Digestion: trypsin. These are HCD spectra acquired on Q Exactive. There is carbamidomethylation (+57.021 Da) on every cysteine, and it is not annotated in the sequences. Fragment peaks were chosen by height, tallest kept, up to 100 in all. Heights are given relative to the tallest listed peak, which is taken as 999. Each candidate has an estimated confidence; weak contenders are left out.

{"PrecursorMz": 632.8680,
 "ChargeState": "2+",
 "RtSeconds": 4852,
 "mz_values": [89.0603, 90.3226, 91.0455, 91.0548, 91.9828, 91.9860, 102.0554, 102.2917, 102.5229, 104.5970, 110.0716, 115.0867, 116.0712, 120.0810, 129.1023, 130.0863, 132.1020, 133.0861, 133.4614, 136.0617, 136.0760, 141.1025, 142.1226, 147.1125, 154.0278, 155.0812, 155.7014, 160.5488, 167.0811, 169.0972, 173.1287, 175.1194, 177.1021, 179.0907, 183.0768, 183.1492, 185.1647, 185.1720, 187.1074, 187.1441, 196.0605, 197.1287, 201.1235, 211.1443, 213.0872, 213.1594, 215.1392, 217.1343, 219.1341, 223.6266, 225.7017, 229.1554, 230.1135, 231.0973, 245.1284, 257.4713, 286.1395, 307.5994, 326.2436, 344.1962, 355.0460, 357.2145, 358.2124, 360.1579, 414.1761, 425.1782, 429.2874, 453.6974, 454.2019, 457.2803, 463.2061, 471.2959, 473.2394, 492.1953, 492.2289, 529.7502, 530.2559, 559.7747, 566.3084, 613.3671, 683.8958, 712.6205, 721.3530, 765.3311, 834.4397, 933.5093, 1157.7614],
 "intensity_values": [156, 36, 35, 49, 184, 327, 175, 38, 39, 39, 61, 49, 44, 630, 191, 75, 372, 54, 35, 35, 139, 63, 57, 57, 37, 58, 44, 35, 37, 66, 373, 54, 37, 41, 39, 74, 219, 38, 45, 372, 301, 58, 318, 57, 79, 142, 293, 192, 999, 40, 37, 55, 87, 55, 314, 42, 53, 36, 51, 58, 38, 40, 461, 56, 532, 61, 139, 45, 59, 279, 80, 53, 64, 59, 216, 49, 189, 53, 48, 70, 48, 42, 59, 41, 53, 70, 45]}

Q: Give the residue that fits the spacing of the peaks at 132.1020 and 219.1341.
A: The observed gap, 87.0321, agrees with the residue mass of serine (S), 87.0320.

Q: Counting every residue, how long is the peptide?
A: 11 amino acid residues.

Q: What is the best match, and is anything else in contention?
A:
1. LTFDPFLVISL (0.90)

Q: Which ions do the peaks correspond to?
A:
m/z 120.0810: immonium F
m/z 132.1020: y_1
m/z 187.1441: a_2
m/z 197.1287: b_2-18
m/z 201.1235: y_2-18
m/z 215.1392: b_2
m/z 219.1341: y_2
m/z 326.2436: int(LVI)
m/z 344.1962: b_3-18
m/z 358.2124: int(PFL)
m/z 360.1579: int(FDP)
m/z 457.2803: int(PFLV)
m/z 473.2394: int(DPFL)
m/z 721.3530: b_6
m/z 834.4397: b_7
m/z 933.5093: b_8

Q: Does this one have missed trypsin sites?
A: The peptide contains none.